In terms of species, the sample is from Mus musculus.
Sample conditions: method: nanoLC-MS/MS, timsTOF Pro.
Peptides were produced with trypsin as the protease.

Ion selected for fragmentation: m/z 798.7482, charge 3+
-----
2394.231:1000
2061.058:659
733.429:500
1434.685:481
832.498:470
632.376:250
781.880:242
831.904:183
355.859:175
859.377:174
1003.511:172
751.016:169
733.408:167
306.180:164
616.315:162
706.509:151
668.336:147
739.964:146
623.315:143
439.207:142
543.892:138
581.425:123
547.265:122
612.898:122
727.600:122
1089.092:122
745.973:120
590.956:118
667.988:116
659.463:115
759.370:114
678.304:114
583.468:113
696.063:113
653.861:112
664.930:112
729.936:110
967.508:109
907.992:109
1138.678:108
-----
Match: [Carbamidomethyl]-YLEEERPFAIEQVTGMLLAK
How sure: outside chance, 35%
Next best: something else, favoured, 65%
Annotated peaks: 306.18: a2, 439.21: b6^2+, 632.38: y6, 733.43: y7, 781.88: b12^2+, 832.50: y8, 1434.69: b11, 2061.06: y18, 2394.23: parent